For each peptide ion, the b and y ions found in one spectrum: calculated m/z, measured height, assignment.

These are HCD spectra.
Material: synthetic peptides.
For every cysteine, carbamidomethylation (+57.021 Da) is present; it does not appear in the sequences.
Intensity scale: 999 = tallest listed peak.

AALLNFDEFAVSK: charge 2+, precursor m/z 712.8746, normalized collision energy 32
<143.08, 200> <b2>
<147.11, 80> <y1>
<234.14, 350> <y2>
<256.17, 999> <b3>
<333.21, 190> <y3>
<369.25, 70> <b4>
<404.25, 210> <y4>
<483.29, 20> <b5>
<528.75, 10> <y9 2+>
<551.32, 180> <y5>
<630.36, 30> <b6>
<680.36, 190> <y6>
<795.39, 390> <y7>
<942.46, 440> <y8>
<1021.50, 10> <b9>
<1056.50, 869> <y9>
<1169.58, 370> <y10>
<1282.67, 50> <y11>

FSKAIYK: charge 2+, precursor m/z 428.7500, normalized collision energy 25
<147.11, 390> <y1>
<235.11, 260> <b2>
<310.18, 250> <y2>
<311.70, 180> <y5 2+>
<355.22, 340> <y6 2+>
<363.20, 50> <b3>
<423.26, 100> <y3>
<434.24, 140> <b4>
<494.30, 400> <y4>
<547.32, 260> <b5>
<622.39, 659> <y5>
<709.42, 999> <y6>
<710.39, 340> <b6>

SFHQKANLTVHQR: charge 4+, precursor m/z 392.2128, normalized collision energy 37
<175.12, 689> <y1>
<220.62, 500> <y3 2+>
<235.11, 80> <b2>
<270.16, 100> <y4 2+>
<303.18, 629> <y2>
<320.68, 100> <y5 2+>
<343.18, 50> <b9 3+>
<372.17, 140> <b3>
<440.24, 999> <y3>
<500.23, 80> <b4>
<539.30, 659> <y4>
<640.35, 659> <y5>
<753.44, 80> <y6>
<867.48, 80> <y7>
<938.52, 80> <y8>

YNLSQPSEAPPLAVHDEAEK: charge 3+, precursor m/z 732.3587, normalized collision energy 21
<278.11, 180> <b2>
<391.20, 110> <b3>
<478.23, 50> <b4>
<603.31, 100> <y11 2+>
<606.29, 150> <b5>
<638.83, 30> <y12 2+>
<703.34, 10> <b6>
<728.32, 20> <y6>
<746.87, 20> <y14 2+>
<795.39, 999> <y15 2+>
<827.39, 10> <y7>
<859.42, 90> <y16 2+>
<860.42, 40> <b16 2+>
<898.43, 10> <y8>
<902.94, 210> <y17 2+>
<959.48, 120> <y18 2+>
<960.46, 60> <b18 2+>
<990.45, 20> <b9>
<1108.56, 20> <y10>
<1205.62, 60> <y11>

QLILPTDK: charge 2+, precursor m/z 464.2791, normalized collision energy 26
<147.11, 40> <y1>
<242.15, 90> <b2>
<262.14, 40> <y2>
<287.17, 20> <y5 2+>
<343.71, 30> <y6 2+>
<355.23, 50> <b3>
<363.19, 30> <y3>
<460.24, 999> <y4>
<573.32, 330> <y5>
<686.41, 360> <y6>
<799.49, 40> <y7>

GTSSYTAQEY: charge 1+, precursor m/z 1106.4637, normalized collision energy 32
<159.08, 250> <b2>
<182.08, 999> <y1>
<246.11, 33> <b3>
<311.12, 300> <y2>
<333.14, 117> <b4>
<439.18, 649> <y3>
<496.20, 166> <b5>
<510.22, 250> <y4>
<597.25, 316> <b6>
<611.27, 117> <y5>
<668.29, 266> <b7>
<774.33, 33> <y6>
<796.35, 117> <b8>
<925.39, 100> <b9>

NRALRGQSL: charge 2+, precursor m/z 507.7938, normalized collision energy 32
<132.10, 260> <y1>
<219.13, 579> <y2>
<271.15, 230> <b2>
<306.19, 340> <b5 2+>
<334.70, 250> <b6 2+>
<342.19, 50> <b3>
<398.73, 180> <b7 2+>
<404.21, 50> <y4>
<442.25, 330> <b8 2+>
<450.77, 130> <y8 2+>
<455.27, 290> <b4>
<560.32, 170> <y5>
<611.37, 60> <b5>
<668.40, 170> <b6>
<673.40, 270> <y6>
<744.44, 999> <y7>